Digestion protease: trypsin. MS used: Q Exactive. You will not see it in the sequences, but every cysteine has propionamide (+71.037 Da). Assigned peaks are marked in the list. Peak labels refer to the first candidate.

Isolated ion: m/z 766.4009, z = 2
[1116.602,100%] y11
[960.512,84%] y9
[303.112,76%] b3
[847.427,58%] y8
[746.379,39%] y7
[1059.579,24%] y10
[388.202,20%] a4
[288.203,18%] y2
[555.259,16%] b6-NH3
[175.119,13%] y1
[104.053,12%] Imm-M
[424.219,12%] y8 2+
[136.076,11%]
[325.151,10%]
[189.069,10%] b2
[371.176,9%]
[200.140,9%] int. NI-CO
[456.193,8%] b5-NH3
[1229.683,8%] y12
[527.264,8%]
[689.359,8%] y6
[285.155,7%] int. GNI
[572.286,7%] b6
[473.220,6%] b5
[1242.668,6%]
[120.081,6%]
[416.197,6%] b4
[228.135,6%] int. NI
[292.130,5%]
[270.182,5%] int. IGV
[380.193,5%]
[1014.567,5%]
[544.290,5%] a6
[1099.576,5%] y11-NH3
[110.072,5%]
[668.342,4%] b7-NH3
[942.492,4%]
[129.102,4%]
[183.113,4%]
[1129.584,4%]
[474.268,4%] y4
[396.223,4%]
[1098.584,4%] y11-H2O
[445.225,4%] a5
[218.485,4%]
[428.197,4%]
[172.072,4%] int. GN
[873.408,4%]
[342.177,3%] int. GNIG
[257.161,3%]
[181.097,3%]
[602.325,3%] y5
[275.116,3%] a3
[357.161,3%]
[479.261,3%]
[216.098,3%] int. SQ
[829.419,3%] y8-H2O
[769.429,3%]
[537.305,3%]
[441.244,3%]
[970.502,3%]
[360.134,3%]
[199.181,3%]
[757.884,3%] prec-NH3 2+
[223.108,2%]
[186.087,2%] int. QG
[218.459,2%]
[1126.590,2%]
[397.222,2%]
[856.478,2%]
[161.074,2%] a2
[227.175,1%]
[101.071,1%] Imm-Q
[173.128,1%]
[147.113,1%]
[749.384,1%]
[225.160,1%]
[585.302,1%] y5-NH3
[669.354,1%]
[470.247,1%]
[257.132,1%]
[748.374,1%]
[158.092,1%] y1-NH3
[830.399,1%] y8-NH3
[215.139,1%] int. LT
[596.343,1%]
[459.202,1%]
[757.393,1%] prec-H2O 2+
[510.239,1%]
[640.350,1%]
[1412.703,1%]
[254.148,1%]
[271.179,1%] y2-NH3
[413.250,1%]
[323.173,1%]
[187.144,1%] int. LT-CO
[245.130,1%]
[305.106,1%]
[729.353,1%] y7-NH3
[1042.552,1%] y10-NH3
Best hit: MGNIGVLTGSQGEIR
Estimated probability: 99%
Runners-up: none
Modifications: none; Chemical formula: C63H110N20O22S; Monoisotopic mass: 1530.7824 Da; Error: +3.1 ppm; Explained intensity: 79%; Bond coverage: 12 of 14; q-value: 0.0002; Measured neutral mass: 1530.787 Da; Residues whose order the peaks leave open: M1-G2, G12-E13